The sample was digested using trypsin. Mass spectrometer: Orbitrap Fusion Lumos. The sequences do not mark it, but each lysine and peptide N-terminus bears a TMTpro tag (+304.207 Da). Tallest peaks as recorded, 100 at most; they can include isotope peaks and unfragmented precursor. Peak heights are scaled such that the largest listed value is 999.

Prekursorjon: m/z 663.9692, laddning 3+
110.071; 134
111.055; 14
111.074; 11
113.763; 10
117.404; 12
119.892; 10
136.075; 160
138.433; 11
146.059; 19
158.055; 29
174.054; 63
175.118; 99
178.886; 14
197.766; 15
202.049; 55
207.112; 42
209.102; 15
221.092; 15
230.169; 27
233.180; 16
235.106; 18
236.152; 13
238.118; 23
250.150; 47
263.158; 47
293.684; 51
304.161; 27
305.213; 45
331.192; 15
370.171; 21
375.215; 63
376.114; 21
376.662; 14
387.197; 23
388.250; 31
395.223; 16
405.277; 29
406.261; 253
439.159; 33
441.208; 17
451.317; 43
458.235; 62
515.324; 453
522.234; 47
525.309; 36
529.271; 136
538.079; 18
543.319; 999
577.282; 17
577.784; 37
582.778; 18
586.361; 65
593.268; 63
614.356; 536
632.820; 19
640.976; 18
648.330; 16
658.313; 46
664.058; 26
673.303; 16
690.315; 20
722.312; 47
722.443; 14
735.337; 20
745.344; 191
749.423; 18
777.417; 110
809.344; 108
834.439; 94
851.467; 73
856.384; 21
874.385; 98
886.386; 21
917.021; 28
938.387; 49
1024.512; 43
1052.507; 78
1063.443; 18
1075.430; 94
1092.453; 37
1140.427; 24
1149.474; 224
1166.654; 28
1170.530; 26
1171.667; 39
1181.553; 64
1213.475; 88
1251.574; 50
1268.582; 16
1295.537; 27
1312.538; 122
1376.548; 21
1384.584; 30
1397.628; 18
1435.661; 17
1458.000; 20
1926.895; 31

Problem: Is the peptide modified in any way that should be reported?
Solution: Yes. Modification(s): dioxidation on W6 and oxidation on M12.

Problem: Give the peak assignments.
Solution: y(1) = 175.118, y(2) = 304.161, y(4) = 522.234, y(5) = 593.268, y(6) = 722.312, y(7) = 809.344, y(8) = 938.387, y(10) = 1213.475, y(11) = 1376.548, b(1) = 406.261, b(2) = 543.319, b(3) = 614.356, b(4) = 777.417, b(5) = 834.439, b(6) = 1052.507, b(7) = 1181.553, b(8) = 1268.582, b(9) = 1397.628, y(3)-64 = 387.197, y(4)-64 = 458.235, y(5)-64 = 529.271, y(6)-64 = 658.313, y(7)-64 = 745.344, y(8)-64 = 874.385, y(9)-64 = 1092.453, y(10)-64 = 1149.474, y(11)-64 = 1312.538, b(2)-18 = 525.309, b(2)-18^2 = 263.158, b(9)-18^2 = 690.315, a(2) = 515.324, a(3) = 586.361, a(4) = 749.423, a(6) = 1024.512, int AY-28 = 207.112, int HA = 209.102, int YG = 221.092, int AY = 235.106, int YGW[+31.9898] = 439.159, imm(H) = 110.071, imm(Y) = 136.075, whole tag = 305.213, imm(H)+i = 111.074

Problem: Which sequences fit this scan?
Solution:
- THAYGW[+31.9898]ESEAAM[+15.9949]ER [fairly high]

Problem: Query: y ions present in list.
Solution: y1, y2, y4, y5, y6, y7, y8, y10 and y11.

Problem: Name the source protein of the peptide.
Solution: Cysteine desulfurase (Nfs1, Q9Z1J3), residues 94 to 107.

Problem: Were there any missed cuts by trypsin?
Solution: Missed cleavages: none.

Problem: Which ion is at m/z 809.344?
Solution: m/z 809.344 corresponds to y(7), i.e. the last 7 residues (SEAAMER), charge 1+.